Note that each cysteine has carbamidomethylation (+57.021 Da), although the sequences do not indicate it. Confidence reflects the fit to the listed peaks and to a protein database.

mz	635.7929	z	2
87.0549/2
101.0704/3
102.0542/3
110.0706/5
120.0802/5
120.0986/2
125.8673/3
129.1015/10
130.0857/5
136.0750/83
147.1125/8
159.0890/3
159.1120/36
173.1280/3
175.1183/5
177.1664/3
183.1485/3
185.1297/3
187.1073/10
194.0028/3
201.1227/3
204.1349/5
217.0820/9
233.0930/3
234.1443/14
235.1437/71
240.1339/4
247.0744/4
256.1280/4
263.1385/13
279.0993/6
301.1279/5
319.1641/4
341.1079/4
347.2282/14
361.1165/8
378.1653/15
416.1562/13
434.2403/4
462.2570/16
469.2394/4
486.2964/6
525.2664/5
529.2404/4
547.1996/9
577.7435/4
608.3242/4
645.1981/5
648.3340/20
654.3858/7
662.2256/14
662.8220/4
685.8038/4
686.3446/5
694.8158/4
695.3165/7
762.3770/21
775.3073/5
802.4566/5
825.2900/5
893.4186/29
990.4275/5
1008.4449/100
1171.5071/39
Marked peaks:
| m/z | ion |
|---|---|
| 1008.4449 | y8 |
| 136.0750 | Imm-Y |
| 235.1437 | a2 |
| 1171.5071 | y9 |
| 893.4186 | y7 |
| 762.3770 | y6 |
| 648.3340 | y5 |
| 462.2570 | y4 |
| 378.1653 | b3 |
| 347.2282 | y3 |
| 234.1443 | y2 |
| 416.1562 | internal-NWD |
| 263.1385 | b2 |
| 129.1015 | y1-H2O |
| 547.1996 | internal-DMNW |
| 147.1125 | y1 |
| 361.1165 | internal-DMN |
| 279.0993 | internal-YD |
| 990.4275 | y8-H2O |
| 301.1279 | internal-NW |
| 130.0857 | y1-NH3 |
| 529.2404 | internal-NWDI |
| 247.0744 | internal-DM |
| 577.7435 | y9-NH3^2+ |
| 159.0890 | Imm-W |
| 173.1280 | internal-IS-CO |
| 201.1227 | internal-IS |
| 87.0549 | Imm-N |
Likeliest peptide: VYDMNWDISK
Match confidence: high, 99%
Mods: none | Molecular formula: C57H83N13O18S | Mass error: +1.0 ppm | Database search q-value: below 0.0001 | From protein: Membrane protein (TGME49_242840, A0A125YNN9) | Protein positions: 33-42 | Species: Toxoplasma gondii | Neutral mass: 1269.571 Da

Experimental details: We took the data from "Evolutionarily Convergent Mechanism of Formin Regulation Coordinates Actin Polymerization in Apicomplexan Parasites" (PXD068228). The analysed material came from Toxoplasma gondii ME49. The sample: strain: ME49; extract: in-gel tryptic digest. Protease: trypsin. Run on Orbitrap Eclipse.